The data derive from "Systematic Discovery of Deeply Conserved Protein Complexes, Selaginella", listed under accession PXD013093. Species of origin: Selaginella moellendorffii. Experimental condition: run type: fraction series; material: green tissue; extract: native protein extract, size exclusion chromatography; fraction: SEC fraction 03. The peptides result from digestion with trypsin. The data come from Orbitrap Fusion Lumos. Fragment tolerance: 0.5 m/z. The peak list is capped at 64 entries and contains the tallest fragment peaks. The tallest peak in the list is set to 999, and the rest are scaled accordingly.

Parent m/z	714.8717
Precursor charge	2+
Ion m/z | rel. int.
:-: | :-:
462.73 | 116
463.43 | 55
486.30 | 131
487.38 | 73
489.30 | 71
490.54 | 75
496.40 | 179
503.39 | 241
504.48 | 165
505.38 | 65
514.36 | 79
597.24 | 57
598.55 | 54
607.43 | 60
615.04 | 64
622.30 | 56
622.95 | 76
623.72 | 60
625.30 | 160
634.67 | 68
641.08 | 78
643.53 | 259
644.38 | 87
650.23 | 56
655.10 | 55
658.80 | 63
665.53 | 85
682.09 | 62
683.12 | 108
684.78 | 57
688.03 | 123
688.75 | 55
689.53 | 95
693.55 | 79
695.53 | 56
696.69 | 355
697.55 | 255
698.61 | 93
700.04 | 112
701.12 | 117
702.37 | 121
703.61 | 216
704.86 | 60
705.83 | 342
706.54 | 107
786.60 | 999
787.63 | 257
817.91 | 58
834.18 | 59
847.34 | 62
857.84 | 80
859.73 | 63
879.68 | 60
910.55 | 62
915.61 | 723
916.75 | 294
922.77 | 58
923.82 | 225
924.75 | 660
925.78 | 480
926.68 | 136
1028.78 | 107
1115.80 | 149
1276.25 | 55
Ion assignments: 489.30 is y4+ | 496.40 is b5-H2O+ | 514.36 is b5+ | 622.95 is y11++ | 643.53 is b6+ | 644.38 is b6+ 13C | 689.53 is y6+ | 705.83 is prec-H2O++ | 786.60 is y7+ | 787.63 is y7+ 13C | 915.61 is y8+ | 916.75 is y8+ 13C | 922.77 is b9-H2O+ | 1028.78 is y9+ | 1115.80 is y10+
Candidates: {"LAESIEPSLNAER": "99%"}
Modified residues: none | Formula: C60H101N17O23 | Calculated monoisotopic mass: 1427.7256 Da | Precursor error: +2.3 ppm | Share of listed intensity explained: 39% | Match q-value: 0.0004 | From protein: Clu domain-containing protein (SELMODRAFT_443515, D8S1X5) | Measured neutral mass: 1427.729 Da | Order taken from the database: L1-A2, S8-L9, N10-R13